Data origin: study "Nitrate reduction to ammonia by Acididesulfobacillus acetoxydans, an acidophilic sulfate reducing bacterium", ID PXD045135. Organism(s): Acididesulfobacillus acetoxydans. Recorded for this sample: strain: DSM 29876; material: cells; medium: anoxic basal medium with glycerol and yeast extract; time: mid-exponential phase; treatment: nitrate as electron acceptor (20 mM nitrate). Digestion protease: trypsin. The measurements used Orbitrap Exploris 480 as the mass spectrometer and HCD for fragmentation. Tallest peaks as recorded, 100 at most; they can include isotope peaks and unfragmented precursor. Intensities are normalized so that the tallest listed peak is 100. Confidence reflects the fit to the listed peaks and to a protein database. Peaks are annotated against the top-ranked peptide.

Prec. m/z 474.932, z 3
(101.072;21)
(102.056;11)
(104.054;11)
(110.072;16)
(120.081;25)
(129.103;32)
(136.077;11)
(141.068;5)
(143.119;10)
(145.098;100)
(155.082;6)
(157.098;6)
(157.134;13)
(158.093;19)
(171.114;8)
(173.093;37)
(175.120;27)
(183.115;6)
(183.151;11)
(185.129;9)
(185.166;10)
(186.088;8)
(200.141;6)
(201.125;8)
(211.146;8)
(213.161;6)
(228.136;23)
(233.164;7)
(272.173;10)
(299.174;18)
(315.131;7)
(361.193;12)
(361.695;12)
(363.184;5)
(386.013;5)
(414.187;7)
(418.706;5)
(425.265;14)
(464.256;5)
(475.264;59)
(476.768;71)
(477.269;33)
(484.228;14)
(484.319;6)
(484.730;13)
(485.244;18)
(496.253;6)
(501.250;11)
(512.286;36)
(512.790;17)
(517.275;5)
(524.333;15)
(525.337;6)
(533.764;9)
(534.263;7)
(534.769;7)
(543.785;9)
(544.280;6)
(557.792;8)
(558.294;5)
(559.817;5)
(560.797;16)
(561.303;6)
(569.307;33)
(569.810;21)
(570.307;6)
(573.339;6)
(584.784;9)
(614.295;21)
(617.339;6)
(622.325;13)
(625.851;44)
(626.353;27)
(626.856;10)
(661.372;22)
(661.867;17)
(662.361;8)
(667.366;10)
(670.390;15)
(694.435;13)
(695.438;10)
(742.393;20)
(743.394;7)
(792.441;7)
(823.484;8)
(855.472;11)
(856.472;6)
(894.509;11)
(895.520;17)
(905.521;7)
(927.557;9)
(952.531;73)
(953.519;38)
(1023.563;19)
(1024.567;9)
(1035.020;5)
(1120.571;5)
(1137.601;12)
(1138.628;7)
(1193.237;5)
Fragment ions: y(1) +R (175.120); y(4) +EYF (614.295); y(5) +K (742.393); y(6) +L (855.472); y(7) +P (952.531); y(7)^2 (476.768); y(8) +A (1023.563); y(8)^2 (512.286); y(9) +N (1137.601); y(9)^2 (569.307); y(10)^2 +I (625.851); y(11)^2 +A (661.372); b(2) +TA (173.093); y(1)-NH3 (158.093); y(5)-NH3^2 (363.184); y(9)-NH3 (1120.571); y(9)-NH3^2 (560.797); y(10)-NH3^2 (617.339); b(2)-H2O (155.082); a(2) (145.098); int(AI-CO) (157.134); int(PL-CO) (183.151); int(AI) (185.129); int(NA) (186.088); int(IN-CO) (200.141); int(PL) (211.146); int(IN) (228.136); int(AIN) (299.174); imm. E (102.056); imm. F (120.081); imm. Y (136.077); y(7)^2 13C (477.269); y(8)^2 13C (512.790); y(9)-NH3^2 13C (561.303); y(9)^2 13C (569.810); y(9)^2 13C2 (570.307); y(10)^2 13C (626.353); y(10)^2 13C2 (626.856); y(5) 13C (743.394); y(6) 13C (856.472); y(8) 13C (1024.567)
First choice: TAINAPLKEYFR, 0.99
Modifications: none
Intensity explained: 57%
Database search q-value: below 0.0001
Observed mass: 1421.774 Da
Stretches of unproven order: E9-F11
Further peaks fit a co-eluting peptide: VGEQIAEAVVLHR/3 at m/z 474.27, with b(2) (157.098); y(3) (425.265); y(4) (524.333); y(6) (694.435); y(7) (823.484)